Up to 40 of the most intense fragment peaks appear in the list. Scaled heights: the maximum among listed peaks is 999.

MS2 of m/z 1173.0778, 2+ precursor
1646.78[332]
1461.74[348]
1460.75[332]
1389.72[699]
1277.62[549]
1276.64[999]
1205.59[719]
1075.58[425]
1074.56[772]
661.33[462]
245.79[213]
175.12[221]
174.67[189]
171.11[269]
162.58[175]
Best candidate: GLGLDENGEALAMGSGLVGQETAR
Posterior probability: 90%
Mods: none | Formula: C96H161N29O37S | Calculated mass: 2344.1329 Da | Explained intensity: 72% | Bonds covered: 8 of 23 | Observed mass: 2344.141 Da | Order not shown by the fragments: G1-L2, G3-E9, G14-V18, G19-A23
Ions assigned:
| m/z | ion |
|---|---|
| 171.11 | b2 |
| 175.12 | y1 |
| 661.33 | y6 |
| 1074.56 | y11 |
| 1205.59 | y12 |
| 1276.64 | y13 |
| 1389.72 | y14 |
| 1460.75 | y15 |
| 1461.74 | y15 isotope |

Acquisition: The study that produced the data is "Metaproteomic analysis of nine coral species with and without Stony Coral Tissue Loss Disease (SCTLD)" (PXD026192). Sample conditions: organism: Pseudodiploria strigosa; material: coral nubbin (tissue with skeleton). The protease here was trypsin. Acquired on Orbitrap Fusion Lumos.